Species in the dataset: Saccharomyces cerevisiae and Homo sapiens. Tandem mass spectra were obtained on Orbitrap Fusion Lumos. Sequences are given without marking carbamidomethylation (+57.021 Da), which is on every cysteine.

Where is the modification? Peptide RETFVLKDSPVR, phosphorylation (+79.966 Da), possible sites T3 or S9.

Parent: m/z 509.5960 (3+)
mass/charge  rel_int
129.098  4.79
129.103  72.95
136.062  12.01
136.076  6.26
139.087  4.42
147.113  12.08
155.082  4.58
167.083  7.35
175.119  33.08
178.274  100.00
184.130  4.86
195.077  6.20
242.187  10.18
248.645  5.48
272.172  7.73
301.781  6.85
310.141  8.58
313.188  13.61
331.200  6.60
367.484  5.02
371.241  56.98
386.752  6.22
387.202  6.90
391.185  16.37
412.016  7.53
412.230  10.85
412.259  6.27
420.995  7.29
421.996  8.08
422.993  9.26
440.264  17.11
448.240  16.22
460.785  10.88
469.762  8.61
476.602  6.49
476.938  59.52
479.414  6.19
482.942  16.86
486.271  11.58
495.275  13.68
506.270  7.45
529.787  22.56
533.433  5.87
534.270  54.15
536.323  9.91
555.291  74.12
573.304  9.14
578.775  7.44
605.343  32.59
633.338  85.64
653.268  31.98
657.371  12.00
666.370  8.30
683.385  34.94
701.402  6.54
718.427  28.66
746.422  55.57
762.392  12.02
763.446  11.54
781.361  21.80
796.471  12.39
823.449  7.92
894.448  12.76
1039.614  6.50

Putting the modification on S9 matches b4+ at 534.270, b5+ at 633.338 and b6+ at 746.422; putting it on T3 does not. Site = S9; peptide = RETFVLKDS(ph)PVR.

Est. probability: 0.99
Assignments:
- 175.119: y1+
- 371.241: y3+
- 653.268: y5+
- 781.361: y6+
- 391.185: y6++
- 894.448: y7+
- 387.202: b3+
- 534.270: b4+
- 633.338: b5+
- 746.422: b6+
- 495.275: b8++
- 578.775: b9++
- 440.264: y4-H3PO4+
- 555.291: y5-H3PO4+
- 683.385: y6-H3PO4+
- 796.471: y7-H3PO4+
- 486.271: b8-H2O++
- 529.787: b9-H3PO4++
- 506.270: a4+
- 605.343: a5+
- 718.427: a6+
- 476.938: precursor-H3PO4+++
- 242.187: int. LK